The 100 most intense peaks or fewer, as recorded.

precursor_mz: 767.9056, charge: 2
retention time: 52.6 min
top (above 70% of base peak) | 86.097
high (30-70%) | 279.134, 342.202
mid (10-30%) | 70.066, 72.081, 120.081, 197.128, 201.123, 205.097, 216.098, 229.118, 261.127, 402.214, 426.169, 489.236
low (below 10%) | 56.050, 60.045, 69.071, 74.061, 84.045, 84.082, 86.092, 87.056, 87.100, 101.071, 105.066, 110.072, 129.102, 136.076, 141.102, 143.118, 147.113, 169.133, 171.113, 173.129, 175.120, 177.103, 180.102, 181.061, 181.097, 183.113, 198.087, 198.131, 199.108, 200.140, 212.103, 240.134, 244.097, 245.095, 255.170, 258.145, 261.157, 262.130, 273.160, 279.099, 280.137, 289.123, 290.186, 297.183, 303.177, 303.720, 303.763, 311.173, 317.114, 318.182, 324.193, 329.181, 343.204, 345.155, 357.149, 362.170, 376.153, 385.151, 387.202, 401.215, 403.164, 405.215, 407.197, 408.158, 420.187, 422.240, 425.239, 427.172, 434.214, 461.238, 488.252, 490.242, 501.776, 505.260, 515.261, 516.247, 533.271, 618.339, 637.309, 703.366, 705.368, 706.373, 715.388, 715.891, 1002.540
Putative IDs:
1. FGISQPTVSLAMQR: 99%
Modifications: none | Molecular formula: C67H111N19O20S | Calculated mass: 1533.7973 Da | Precursor mass error: -0.5 ppm | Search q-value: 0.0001 | Organism: Fructobacillus tropaeoli | Measured neutral mass: 1533.797 Da | Order not shown by the fragments: F1-G2, P6-V8
What each peak is:
immonium S: 60.045
immonium P: 70.066
immonium V: 72.081
immonium T: 74.061
immonium Q-NH3: 84.045
immonium L/I: 86.097
immonium L/I iso1: 87.100
immonium Q: 101.071
immonium F: 120.081
y1: 175.120
a2: 177.103
b2: 205.097
internal-GIS-H2O: 240.134
internal-GIS: 258.145
a3: 290.186
y2: 303.177
internal-ISQ-H2O: 311.173
b3: 318.182
internal-ISQ: 329.181
b4-H2O: 387.202
b4: 405.215
y3: 434.214
y9(2+): 501.776
y4: 505.260
b5-H2O: 515.261
b5-NH3: 516.247
b5: 533.271
y5: 618.339
y6: 705.368
y6 iso1: 706.373
y9: 1002.540

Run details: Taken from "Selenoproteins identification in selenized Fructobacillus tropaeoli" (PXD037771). The sample comes from Fructobacillus tropaeoli. Recorded for this sample: strain: CRL 2034; material: cell-free extract; medium: MRSf; time: 24 h growth; extract: size-exclusion chromatography selenium peak fraction, trypsin digest. The proteins had been digested by trypsin. Run on Q Exactive HF, fragmented with HCD.